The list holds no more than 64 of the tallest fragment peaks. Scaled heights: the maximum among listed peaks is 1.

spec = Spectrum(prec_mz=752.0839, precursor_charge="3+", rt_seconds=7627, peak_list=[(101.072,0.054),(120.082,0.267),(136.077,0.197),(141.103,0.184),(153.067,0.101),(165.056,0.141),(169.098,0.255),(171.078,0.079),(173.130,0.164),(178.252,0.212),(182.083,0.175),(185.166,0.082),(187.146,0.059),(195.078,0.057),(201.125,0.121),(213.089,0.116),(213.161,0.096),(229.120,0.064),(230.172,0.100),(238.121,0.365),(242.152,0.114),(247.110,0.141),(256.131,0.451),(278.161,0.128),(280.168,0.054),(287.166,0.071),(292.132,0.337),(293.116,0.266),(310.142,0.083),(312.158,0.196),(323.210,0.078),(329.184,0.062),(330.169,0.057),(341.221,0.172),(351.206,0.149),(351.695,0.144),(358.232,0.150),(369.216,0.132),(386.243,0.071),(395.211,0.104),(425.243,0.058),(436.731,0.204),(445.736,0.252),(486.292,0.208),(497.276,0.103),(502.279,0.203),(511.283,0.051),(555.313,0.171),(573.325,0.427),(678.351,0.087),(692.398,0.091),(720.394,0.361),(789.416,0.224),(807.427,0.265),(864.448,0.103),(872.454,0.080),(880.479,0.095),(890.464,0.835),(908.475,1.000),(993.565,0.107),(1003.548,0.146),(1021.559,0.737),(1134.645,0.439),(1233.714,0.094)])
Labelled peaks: 101.072 is immonium Q, 120.082 is immonium F, 136.077 is immonium Y, 141.103 is internal PA-CO, 169.098 is internal PA, 173.130 is internal SL-CO, 182.083 is y(1), 185.166 is internal LV-CO, 201.125 is internal SL, 213.161 is internal LV, 229.120 is internal VE, 230.172 is whole tag, 238.121 is internal PAS-H2O, 242.152 is internal LQ, 256.131 is internal PAS, 292.132 is y(2)-H2O, 293.116 is y(2)-NH3, 310.142 is y(2), 312.158 is internal VET-H2O, 329.184 is internal SLQ, 330.169 is internal VET, 358.232 is b(1), 369.216 is internal LPAS, 486.292 is b(2), 497.276 is internal PASLQ, 555.313 is b(3)-H2O, 573.325 is b(3), 678.351 is y(6), 692.398 is a(4), 720.394 is b(4), 789.416 is b(5)-H2O, 807.427 is b(5), 880.479 is a(6), 890.464 is b(6)-H2O, 908.475 is b(6), 993.565 is a(7), 1003.548 is b(7)-H2O, 1021.559 is b(7), 1134.645 is b(8), 1233.714 is b(9)
Best hit: (+229.16)-QQSFSTLLVETLPASLQY - 0.99
Mods: a TMT 6/10/11-plex tag on the N-terminus | Formula: C100[13C]4H165N22[15N]O32 | Precursor error: +9.0 ppm | Explained intensity: 77% | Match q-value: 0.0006 | Organism: Desulfitobacterium hafniense | Precursor neutral mass: 2253.230 Da | Cleavage: one end was not made by the enzyme

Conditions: Sample: Desulfitobacterium hafniense DCB-2. Conditions of this sample: strain: DCB-2; material: cells; extract: OFF-Gel peptide fraction; fraction: 01. Proteins were cut into peptides with trypsin. The mass spectrometer used was Orbitrap Fusion Lumos, with HCD as the fragmentation method.